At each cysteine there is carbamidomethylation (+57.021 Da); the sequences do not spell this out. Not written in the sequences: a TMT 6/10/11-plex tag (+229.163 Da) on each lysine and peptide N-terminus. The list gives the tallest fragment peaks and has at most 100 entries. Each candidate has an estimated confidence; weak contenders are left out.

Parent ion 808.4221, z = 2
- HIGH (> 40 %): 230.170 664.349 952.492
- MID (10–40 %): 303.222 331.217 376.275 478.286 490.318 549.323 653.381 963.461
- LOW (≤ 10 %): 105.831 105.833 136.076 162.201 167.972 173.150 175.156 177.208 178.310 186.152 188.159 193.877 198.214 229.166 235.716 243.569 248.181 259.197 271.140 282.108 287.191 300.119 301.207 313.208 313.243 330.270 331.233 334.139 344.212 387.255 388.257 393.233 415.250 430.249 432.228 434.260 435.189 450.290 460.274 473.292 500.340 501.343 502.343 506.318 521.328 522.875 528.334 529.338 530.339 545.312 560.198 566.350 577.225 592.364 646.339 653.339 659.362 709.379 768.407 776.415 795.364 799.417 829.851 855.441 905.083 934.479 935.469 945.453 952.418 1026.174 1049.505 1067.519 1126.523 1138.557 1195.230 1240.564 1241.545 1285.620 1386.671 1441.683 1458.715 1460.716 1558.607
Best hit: TFADPSDYNK 99%
Molecular formula: C67[13C]8H112N14[15N]2O23
Mass error: +0.1 ppm
Share of listed intensity explained: 74%
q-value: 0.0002
Protein match: Aconitate hydratase, mitochondrial (Aco2, Q99KI0)
Location: 708-717
Precursor neutral mass: 1614.830 Da
Cleavage: one end was not made by the enzyme
Order not shown by the fragments: none
Explained peaks:
664.35	b4
230.17	cleaved tag
952.49	y6
653.38	y3
331.22	b1
376.28	y1
963.46	b7
478.29	b2
490.32	y2
549.32	b3
303.22	a1
768.41	y4
450.29	a2
521.33	a3
855.44	y5
1067.52	y7
934.48	y6-H2O
300.12	internal DPS
1138.56	y8
1240.56	b9
577.23	internal PSDYN
1285.62	y9
799.42	parent-H2O++
935.47	y6-NH3
460.27	b2-H2O
646.34	b4-H2O
282.11	internal DPS-H2O
945.45	b7-H2O
473.29	y2-NH3
1049.51	y7-H2O
136.08	Y immonium
334.14	internal FAD
1126.52	b8

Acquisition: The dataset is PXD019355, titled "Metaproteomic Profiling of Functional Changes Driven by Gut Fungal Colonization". Sampled organism(s): Mus musculus. Proteolysis was carried out with trypsin. Acquisition: HCD on Orbitrap Fusion Lumos.